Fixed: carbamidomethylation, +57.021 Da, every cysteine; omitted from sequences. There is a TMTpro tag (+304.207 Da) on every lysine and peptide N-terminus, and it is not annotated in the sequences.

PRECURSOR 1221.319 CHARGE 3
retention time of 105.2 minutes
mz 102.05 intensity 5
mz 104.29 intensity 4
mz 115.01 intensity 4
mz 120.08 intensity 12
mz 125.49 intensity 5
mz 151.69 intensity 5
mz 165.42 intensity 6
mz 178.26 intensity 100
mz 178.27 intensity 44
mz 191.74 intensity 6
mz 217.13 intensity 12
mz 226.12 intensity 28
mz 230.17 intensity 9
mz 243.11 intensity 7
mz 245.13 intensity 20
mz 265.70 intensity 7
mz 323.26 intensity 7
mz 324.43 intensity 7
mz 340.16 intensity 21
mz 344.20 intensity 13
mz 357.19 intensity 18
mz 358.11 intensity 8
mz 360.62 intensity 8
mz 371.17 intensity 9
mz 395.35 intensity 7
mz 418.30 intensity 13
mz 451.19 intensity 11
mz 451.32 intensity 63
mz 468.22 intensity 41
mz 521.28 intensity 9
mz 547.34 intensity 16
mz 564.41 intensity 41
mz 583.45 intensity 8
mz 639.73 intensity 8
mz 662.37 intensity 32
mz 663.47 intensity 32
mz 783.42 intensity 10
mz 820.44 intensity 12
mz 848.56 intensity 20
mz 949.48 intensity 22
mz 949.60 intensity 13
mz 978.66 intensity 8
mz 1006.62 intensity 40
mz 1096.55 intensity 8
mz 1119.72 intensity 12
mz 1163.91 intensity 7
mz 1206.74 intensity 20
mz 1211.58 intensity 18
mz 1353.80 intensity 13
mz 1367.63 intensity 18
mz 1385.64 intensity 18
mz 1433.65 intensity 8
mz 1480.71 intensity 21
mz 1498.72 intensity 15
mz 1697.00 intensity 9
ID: LEDGTEFDSSLPQNQPFVFSLGTGQVIK, 99%
PTMs: only the fixed ones
Calculated mass: 3660.9172 Da
Matched intensity: 66%
Cleavages seen: 19 of 27
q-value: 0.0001
Neutral mass: 3660.935 Da
Order not shown by the fragments: G4-T5, P12-Q15, P16-V18, G24-Q25
Ion assignments: imm(E) 102.05, imm(F) 120.08, int PF-CO 217.13, int PQ 226.12, int QN 243.11, int PF 245.13, int PQN 340.16, int PFV 344.20, int QNQ 371.17, b1+ 418.30, y1+ 451.32, int PQNQ 468.22, b2+ 547.34, y2+ 564.41, b3+ 662.37, y3+ 663.47, b5+ 820.44, y5+ 848.56, b6+ 949.48, y6+ 949.60, y7+ 1006.62, b7+ 1096.55, y8+ 1119.72, y9+ 1206.74, b8+ 1211.58, y10+ 1353.80, b10-H2O+ 1367.63, b10+ 1385.64, b11-H2O+ 1480.71, b11+ 1498.72, y13+ 1697.00

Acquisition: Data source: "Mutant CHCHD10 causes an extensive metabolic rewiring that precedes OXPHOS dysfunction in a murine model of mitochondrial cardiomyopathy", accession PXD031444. This sample is of Mus musculus origin. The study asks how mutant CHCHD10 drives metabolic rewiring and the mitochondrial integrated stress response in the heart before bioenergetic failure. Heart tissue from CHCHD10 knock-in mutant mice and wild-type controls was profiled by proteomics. The sample: material: heart. Peptides were generated by digestion with trypsin. Instrument used: Orbitrap Fusion Lumos. Fragmentation used: HCD.